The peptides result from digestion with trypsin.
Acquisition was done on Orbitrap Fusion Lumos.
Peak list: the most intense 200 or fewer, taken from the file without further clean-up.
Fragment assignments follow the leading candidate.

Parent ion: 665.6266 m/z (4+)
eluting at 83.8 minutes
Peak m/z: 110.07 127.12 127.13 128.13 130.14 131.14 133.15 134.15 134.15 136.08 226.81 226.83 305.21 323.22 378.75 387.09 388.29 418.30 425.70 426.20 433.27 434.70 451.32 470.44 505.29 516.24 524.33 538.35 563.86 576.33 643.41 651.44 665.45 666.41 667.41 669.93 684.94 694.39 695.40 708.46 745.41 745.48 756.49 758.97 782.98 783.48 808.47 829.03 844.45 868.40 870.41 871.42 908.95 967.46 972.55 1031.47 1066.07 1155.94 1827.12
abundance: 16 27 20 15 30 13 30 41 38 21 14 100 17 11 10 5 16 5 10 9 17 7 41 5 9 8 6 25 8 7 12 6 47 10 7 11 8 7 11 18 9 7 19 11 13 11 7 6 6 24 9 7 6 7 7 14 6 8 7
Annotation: y1 +K(+304.21) 451.32, y2 +S 538.35, y3 +L 651.44, y4 +G 708.46, y7++ +DK(+304.21)L 684.94, b2 +(+304.21)-AE 505.29, b5 +M(+15.99)SE 868.40, b6 +Y 1031.47, b6-CH4SO 967.46, int(FDK(+304.21)) 695.40, Y immonium 136.08, tag ion 305.21, reporter ion 127.12, reporter ion 127.13, reporter ion 128.13, reporter ion 130.14, reporter ion 131.14, reporter ion 133.15, reporter ion 134.15, reporter ion 134.15
Plausible peptides:
1. (+304.21)-AEM(+15.99)SEYLFDK(+304.21)LGLSK(+304.21): 0.99
Molecular formula: C102[13C]21H198N20[15N]6O35S
Calculated mass: 2658.4760 Da
Mass error: +0.5 ppm
Explained intensity: 46%
Bond coverage: 8 of 14
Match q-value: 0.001
Stretches of unproven order: A1-E2, M3-E5, L7-F8, D9-L11